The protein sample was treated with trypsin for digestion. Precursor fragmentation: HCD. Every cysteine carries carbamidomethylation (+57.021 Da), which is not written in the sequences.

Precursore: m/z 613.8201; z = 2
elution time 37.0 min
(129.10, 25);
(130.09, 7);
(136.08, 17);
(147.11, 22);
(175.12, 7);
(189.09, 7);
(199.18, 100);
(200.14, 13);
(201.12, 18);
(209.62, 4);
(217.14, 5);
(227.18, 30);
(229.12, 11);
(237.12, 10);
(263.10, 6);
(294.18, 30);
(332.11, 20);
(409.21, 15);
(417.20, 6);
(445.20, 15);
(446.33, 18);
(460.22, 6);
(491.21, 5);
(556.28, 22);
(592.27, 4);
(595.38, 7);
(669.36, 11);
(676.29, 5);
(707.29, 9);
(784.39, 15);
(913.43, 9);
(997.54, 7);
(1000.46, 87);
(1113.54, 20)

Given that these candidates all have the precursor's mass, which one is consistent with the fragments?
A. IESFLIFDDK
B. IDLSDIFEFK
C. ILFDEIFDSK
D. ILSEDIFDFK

Candidate D. Counting the matched b and y ions gives 2 for A, 4 for B, 4 for C and 10 for D.

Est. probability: 99%
What each peak is:
m/z 129.10: y1-H2O
m/z 130.09: y1-NH3
m/z 147.11: y1
m/z 199.18: a2
m/z 201.12: int(LS)
m/z 227.18: b2
m/z 229.12: int(DI)
m/z 263.10: int(FD)
m/z 294.18: y2
m/z 332.11: int(SED)
m/z 409.21: y3
m/z 445.20: int(LSED)
m/z 556.28: y4
m/z 669.36: y5
m/z 784.39: y6
m/z 913.43: y7
m/z 1000.46: y8
m/z 1113.54: y9